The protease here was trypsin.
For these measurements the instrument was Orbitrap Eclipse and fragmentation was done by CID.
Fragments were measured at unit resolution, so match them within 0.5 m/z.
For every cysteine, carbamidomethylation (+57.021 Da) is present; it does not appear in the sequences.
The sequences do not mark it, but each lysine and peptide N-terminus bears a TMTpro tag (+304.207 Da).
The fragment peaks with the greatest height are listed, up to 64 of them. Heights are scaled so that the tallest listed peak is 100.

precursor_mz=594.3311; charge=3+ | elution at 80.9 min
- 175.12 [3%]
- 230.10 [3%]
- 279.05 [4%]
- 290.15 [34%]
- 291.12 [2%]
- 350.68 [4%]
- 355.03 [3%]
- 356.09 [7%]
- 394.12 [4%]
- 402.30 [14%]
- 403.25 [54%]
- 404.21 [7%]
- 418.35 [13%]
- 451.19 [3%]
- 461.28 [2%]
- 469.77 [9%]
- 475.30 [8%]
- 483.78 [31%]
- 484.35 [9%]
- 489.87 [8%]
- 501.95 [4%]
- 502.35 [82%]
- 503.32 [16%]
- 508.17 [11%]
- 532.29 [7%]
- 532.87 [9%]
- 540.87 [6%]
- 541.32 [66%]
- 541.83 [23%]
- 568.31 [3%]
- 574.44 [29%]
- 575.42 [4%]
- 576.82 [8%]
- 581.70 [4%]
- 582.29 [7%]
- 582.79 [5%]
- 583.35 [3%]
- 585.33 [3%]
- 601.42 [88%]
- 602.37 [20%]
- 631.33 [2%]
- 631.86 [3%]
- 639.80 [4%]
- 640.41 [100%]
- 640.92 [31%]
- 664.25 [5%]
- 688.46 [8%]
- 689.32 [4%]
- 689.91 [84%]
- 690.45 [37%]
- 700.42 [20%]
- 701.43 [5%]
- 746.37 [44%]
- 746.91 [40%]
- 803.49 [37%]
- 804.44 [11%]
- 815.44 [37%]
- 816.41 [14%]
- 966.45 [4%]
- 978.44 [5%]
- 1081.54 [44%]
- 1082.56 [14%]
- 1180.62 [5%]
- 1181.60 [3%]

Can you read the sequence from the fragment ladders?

The precursor's neutral mass is 1779.971 Da, given m/z 594.3311 and charge 3+.

With water plus a proton (19.018) as the starting point, the y ladder from the C-terminus reads:
y1 175.12: +156.10 = R
y2 290.15: +115.03 = D
y3 403.25: +113.10 = L/I
y4 502.35: +99.10 = V
y5 601.42: +99.07 = V
y6 700.42: +99.00 = V
y7 815.44: +115.02 = D
y8 978.44: +163.00 = Y
Last y -> MH+ (whole peptide): 802.54 = residues not identified by this step

b ladder, starting at 1.007 for a proton, read from the N-terminus:
b1 418.35: +417.34 = L/I with the terminal +304.21
b2 475.30: +56.95 = G
b3 574.44: +99.14 = V
b4 688.46: +114.02 = N
b5 803.49: +115.03 = D
b6 966.45: +162.96 = Y
b7 1081.54: +115.09 = D
b8 1180.62: +99.08 = V

The peptide IGVNDYDVVVLDR is the match, with a theoretical mass of 1779.969 Da. Note that the steps do not separate L from I.

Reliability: 99%
Annotated peaks:
ion	m/z
y1+	175.12
y2+	290.15
y6++	350.68
b5++	402.30
y3+	403.25
y3+ 13C	404.21
b1+	418.35
b2+	475.30
b6++	483.78
y8++	489.87
y4+	502.35
y4+ 13C	503.32
b7-H2O++	532.29
b7++	541.32
b3+	574.44
b3+ 13C	575.42
y5+	601.42
y5+ 13C	602.37
b9-H2O++	631.33
b9++	640.41
b4+	688.46
b4+ 13C	689.32
b10++	689.91
y6+	700.42
y6+ 13C	701.43
b11++	746.37
b5+	803.49
b5+ 13C	804.44
y7+	815.44
y7+ 13C	816.41
b6+	966.45
y8+	978.44
b7+	1081.54
b7+ 13C	1082.56
b8+	1180.62
b8+ 13C	1181.60